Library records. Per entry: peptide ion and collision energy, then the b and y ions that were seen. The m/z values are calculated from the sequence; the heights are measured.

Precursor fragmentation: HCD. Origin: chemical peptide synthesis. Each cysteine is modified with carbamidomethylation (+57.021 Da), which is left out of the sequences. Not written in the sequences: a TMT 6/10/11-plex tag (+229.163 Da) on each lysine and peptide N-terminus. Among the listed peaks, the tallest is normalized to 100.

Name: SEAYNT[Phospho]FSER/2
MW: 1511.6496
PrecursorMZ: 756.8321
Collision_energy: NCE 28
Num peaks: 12
175.119 62 y1
304.162 14 y2
317.202 15 b1
391.194 37 y3
446.245 33 b2
517.282 21 b3
538.262 100 y4
680.345 23 b4
794.388 32 b5
1067.419 7 y8
1122.471 3 b7
1338.545 3 b9

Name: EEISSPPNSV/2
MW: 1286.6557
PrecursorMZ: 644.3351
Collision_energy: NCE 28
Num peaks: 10
205.118 9 y2
416.214 8 y4
488.255 5 b2
513.267 63 y5
600.299 4 y6
601.339 9 b3
688.371 24 b4
775.404 100 b5
872.456 5 b6
1083.552 7 b8

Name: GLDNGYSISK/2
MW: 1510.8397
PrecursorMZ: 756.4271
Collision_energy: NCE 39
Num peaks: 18
287.192 32 b1
376.276 33 y1
400.276 20 b2
463.308 57 y2
515.303 100 b3
576.392 16 y3
629.346 20 b4
663.424 35 y4
686.367 21 b5
826.487 9 y5
849.430 24 b6
883.509 17 y6
936.462 30 b7
997.552 30 y7
1049.547 12 b8
1112.578 9 y8
1136.578 8 b9
1225.663 4 y9

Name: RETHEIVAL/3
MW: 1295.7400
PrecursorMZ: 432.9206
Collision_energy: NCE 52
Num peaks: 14
132.102 100 y1
193.639 14 b1++
203.139 21 y2
258.161 24 b2++
308.684 24 b3++
341.200 100 y6++
377.214 62 b4++
386.271 21 b1
441.735 26 b5++
515.314 10 b2
616.362 29 b3
681.393 5 y6
753.421 10 b4
882.463 2 b5

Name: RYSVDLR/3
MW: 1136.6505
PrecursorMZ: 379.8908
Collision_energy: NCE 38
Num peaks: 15
175.119 33 y1
193.639 11 b1++
275.171 4 b2++
288.203 100 y2
318.687 9 b3++
368.221 3 b4++
403.230 18 y3
425.735 62 b5++
482.277 1 b6++
502.298 4 y4
589.330 6 y5
636.367 2 b3
735.435 1 b4
752.394 3 y6
850.462 1 b5

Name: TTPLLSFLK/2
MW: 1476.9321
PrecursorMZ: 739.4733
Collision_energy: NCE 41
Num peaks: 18
331.218 100 b1
376.276 98 y1
432.266 94 b2
489.360 51 y2
523.844 1 y7++
529.318 4 b3
574.368 1 y8++
636.428 40 y3
642.402 60 b4
723.460 76 y4
755.486 37 b5
836.544 40 y5
842.518 30 b6
949.628 10 y6
989.587 15 b7
1046.681 59 y7
1102.671 9 b8
1147.729 11 y8

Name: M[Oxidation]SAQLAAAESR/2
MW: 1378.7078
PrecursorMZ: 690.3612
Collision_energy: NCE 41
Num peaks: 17
175.119 54 y1
262.151 100 y2
377.206 7 b1
391.194 5 y3
462.231 7 y4
464.238 4 b2
533.268 11 y5
535.275 4 b3
604.305 18 y6
663.333 17 b4
717.389 14 y7
776.417 6 b5
845.448 12 y8
847.455 4 b6
916.485 52 y9
918.492 5 b7
1003.517 47 y10

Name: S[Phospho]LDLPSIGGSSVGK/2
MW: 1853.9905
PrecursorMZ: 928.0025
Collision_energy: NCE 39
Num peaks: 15
376.276 100 y1
397.169 26 b1
433.297 82 y2
532.366 26 y3
559.324 8 y10++
619.398 29 y4
625.280 54 b3
706.430 14 y5
738.364 17 b4
763.451 20 y6
820.473 68 y7
933.557 19 y8
1020.589 11 y9
1117.641 80 y10
1230.725 25 y11

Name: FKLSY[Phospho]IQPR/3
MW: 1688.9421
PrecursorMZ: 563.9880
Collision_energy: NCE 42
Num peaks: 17
175.119 57 y1
272.172 100 y2
367.752 37 b2++
377.239 31 b1
400.230 15 y3
424.294 38 b3++
467.810 93 b4++
513.314 15 y4
589.325 72 b5++
645.867 23 b6++
657.363 12 y8++
709.896 20 b7++
734.497 3 b2
756.344 10 y5
843.376 21 y6
934.613 4 b4
956.460 22 y7

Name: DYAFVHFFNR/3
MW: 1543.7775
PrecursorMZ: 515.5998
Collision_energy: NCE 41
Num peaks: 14
175.119 36 y1
289.162 6 y2
345.197 36 b1
360.682 12 y5++
436.230 24 y3
481.750 2 b6++
508.260 48 b2
579.298 100 b3
583.299 60 y4
720.358 27 y5
726.366 61 b4
819.426 6 y6
825.434 13 b5
966.494 1 y7

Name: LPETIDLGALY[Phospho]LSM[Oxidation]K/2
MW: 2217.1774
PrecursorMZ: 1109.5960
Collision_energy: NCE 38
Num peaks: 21
343.254 100 b1
376.276 29 y1
440.307 4 b2
523.311 6 y2
569.350 21 b3
610.343 7 y3
670.397 15 b4
723.427 5 y4
783.481 12 b5
898.508 36 b6
966.457 3 y5
1011.592 10 b7
1068.614 18 b8
1079.541 4 y6
1139.651 12 b9
1150.578 3 y7
1207.599 7 y8
1252.735 7 b10
1320.684 3 y9
1435.711 2 y10
1495.765 4 b11

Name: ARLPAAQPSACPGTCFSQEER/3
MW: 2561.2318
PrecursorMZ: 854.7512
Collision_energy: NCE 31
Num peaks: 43
175.119 10 y1
229.158 1 b2++
301.207 1 b1
304.162 11 y2
369.745 2 b5++
405.263 5 b6++
433.204 2 y3
457.308 2 b2
469.293 54 b7++
478.201 1 y7++
517.819 8 b8++
561.263 2 y4
561.335 27 b9++
570.393 2 b3
596.854 34 b10++
605.761 40 y10++
648.295 7 y5
676.869 86 b11++
685.777 16 y11++
738.482 2 b5
753.906 6 b13++
795.363 7 y6
804.430 8 b14++
809.519 8 b6
813.338 29 y14++
884.445 6 b15++
937.578 39 b7
955.394 12 y7
957.979 4 b16++
1001.495 4 b17++
1056.442 6 y8
1065.525 3 b18++
1113.463 15 y9
1121.663 4 b9
1130.046 9 b19++
1192.700 10 b10
1194.567 8 b20++
1210.516 100 y10
1352.731 11 b11
1370.546 21 y11
1441.583 9 y12
1528.615 7 y13
1625.668 16 y14

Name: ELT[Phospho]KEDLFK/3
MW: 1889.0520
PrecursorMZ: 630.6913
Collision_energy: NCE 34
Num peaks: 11
359.213 29 b1
376.276 100 y1
472.297 17 b2
505.788 8 b4++
523.344 25 y2
570.309 17 b5++
619.381 82 y6++
627.823 47 b6++
636.428 84 y3
751.455 20 y4
880.498 14 y5